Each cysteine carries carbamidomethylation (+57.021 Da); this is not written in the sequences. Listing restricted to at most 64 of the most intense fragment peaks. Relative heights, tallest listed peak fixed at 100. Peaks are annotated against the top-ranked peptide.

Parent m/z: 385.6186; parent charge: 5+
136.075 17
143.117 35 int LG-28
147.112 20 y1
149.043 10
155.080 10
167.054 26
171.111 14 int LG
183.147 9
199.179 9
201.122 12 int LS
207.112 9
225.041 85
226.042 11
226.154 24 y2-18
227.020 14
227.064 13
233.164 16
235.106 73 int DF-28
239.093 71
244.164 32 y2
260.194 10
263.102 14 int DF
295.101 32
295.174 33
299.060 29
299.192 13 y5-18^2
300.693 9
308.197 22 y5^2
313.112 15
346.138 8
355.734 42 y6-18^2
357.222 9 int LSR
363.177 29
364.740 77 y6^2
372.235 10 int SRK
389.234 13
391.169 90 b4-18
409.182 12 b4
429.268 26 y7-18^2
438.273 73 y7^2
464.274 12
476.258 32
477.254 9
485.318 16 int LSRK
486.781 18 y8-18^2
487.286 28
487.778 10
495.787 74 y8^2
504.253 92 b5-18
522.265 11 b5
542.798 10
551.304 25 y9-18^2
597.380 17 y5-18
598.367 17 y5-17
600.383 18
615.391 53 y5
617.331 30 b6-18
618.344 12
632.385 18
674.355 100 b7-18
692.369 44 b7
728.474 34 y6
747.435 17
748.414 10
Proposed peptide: EAAHLLGLEDFLSRKPK 99%
Calculated monoisotopic mass: 1923.0578 Da; Observed mass: 1923.057 Da

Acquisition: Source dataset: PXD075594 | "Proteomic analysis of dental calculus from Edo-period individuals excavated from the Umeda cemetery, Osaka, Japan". Recorded for this sample: organism: Homo sapiens; material: dental calculus (archaeological). The digestion used trypsin. For these measurements the instrument was Q Exactive Plus and fragmentation was done by HCD.